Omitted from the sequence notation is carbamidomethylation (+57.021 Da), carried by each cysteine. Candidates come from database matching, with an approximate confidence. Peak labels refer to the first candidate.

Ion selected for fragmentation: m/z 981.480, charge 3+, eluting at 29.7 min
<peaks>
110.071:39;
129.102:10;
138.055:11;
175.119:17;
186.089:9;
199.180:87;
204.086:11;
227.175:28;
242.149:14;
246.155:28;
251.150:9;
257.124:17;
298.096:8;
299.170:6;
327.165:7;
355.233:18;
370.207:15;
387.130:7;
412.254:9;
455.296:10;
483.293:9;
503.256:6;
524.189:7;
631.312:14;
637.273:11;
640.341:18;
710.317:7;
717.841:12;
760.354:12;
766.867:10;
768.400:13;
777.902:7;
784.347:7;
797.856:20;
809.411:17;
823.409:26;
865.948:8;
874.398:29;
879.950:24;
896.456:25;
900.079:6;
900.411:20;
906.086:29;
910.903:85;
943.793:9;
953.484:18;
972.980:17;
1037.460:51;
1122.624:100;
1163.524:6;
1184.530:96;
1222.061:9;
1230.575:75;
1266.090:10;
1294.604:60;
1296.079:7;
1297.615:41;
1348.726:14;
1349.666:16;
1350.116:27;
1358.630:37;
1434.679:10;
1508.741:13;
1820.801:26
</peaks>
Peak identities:
175.119	y1 +R
246.155	y2 +A
503.256	y4 +QE
631.312	y5 +Q
760.354	y6 +E
874.398	y7 +N
1037.460	y8 +Y
1184.530	y9 +F
1297.615	y10 +L
1434.679	y11 +H
717.841	y11++
797.856	y12++ +C
1820.801	y14 +PE
910.903	y14++
1230.575	y20++
1266.090	y21++ +A
1294.604	y22++ +G
1358.630	y23++ +Q
906.086	y23+++
227.175	b2 +LI
355.233	b3 +Q
412.254	b4 +G
483.293	b5 +A
1122.624	b11
1348.726	b13 +PE
1508.741	b14 +C
823.409	b15++ +H
879.950	b16++ +L
953.484	b17++ +F
1222.061	y20-NH3++
1350.116	y23-NH3++
199.180	a2
455.296	a5
186.089	internal-QG
242.149	internal-IQ
251.150	internal-HL
257.124	internal-QQ
298.096	internal-CH
299.170	internal-IQG
327.165	internal-GAPT
370.207	internal-IQGA
387.130	internal-PEC
524.189	internal-PECH
637.273	internal-PECHL
640.341	internal-PTIRGD
784.347	internal-PECHLF
110.071	imm H
Match: LIQGAPTIRGDPECHLFYNEQQEAR
Chance of being right: 0.99
Runners-up: none
Mods: only the fixed ones; Monoisotopic mass: 2941.4141 Da; Intensity explained: 86%; Cleavages seen: 16 of 24; Protein's organism: Homo sapiens

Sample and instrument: Derived from Homo sapiens. The experiment used HCD for fragmentation.